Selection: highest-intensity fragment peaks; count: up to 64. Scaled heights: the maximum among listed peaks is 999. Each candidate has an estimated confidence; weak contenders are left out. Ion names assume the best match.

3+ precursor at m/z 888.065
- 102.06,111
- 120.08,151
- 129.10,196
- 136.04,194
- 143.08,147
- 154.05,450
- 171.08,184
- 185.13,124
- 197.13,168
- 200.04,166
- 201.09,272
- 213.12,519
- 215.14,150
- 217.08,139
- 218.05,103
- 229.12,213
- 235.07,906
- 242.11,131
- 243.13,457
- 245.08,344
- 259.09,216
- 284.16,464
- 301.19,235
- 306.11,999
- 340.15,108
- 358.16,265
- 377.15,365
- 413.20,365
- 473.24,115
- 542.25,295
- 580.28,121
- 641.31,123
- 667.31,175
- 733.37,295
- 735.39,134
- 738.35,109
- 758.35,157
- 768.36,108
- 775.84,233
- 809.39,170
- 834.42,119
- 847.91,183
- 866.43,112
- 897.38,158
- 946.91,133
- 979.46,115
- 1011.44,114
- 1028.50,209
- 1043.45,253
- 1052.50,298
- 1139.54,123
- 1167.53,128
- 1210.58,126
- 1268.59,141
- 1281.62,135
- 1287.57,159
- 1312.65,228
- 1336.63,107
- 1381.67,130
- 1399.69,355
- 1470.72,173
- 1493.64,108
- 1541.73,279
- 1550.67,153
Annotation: 301.19 is y3, 735.39 is y6, 866.43 is y7, 1052.50 is y9, 1167.53 is y10, 1493.64 is y13, 1550.67 is y14, 775.84 is y14++, 897.38 is y16++, 946.91 is y17++, 1011.44 is y18++, 213.12 is b2, 284.16 is b3, 413.20 is b4, 542.25 is b5, 641.31 is b6, 129.10 is y1-H2O, 185.13 is a2, 340.15 is internal-EEV-H2O, 358.16 is internal-EEV, 102.06 is immonium E, 120.08 is immonium F
Likeliest peptide: [Formyl]-ALAEEVEVQDGPNDDGEMFMRPGK
Estimated probability: 0.90
PTMs: formylation on the N-terminus; Calculated mass: 2661.1687 Da; Bond coverage: 14 of 23; Taxon: Mus musculus; Residues whose order the peaks leave open: A1-L2, Q9-D10, P12-D14, G16-E17, F19-R21, P22-K24

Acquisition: Organism(s): Mus musculus. The sample: genotype: wild type; material: heart; extract: integral membrane fraction (carbonate-extracted); time: adult. The enzyme used for digestion was trypsin.